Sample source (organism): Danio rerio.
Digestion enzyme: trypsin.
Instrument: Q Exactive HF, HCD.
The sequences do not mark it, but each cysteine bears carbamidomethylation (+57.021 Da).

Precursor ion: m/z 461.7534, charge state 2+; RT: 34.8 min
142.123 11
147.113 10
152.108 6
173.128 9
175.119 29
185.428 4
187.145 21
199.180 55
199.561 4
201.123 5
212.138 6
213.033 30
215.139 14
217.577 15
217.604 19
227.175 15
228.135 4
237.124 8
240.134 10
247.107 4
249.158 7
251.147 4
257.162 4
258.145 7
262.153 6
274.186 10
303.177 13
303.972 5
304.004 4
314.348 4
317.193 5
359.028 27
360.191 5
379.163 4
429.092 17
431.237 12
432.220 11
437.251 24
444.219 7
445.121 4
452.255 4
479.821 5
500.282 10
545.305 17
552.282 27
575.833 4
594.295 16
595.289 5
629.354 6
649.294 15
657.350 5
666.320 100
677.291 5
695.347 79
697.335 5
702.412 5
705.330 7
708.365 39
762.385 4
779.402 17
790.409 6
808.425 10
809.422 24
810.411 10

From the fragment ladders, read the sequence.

A neutral mass of 921.492 Da follows from the precursor at m/z 461.7534 with charge 2+.

The y series is read from the C-terminus and starts from water plus a proton (19.018):
y1 175.119: +156.101 = R
y2 303.177: +128.058 = Q
y3 432.220: +129.043 = E
y4 545.305: +113.085 = L/I
y5 708.365: +163.060 = Y
y6 809.422: +101.057 = T
What remains between the final y ion and the whole peptide (MH+)? 113.08 = L/I

Peptide matched to the spectrum: LTYLEQR, computed mass 921.492 Da. The ladders do not distinguish L from I.

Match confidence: 99%
Annotated peaks:
175.119  y1
187.145  a2
215.139  b2
303.177  y2
360.191  b3-18
432.220  y3
545.305  y4
708.365  y5
809.422  y6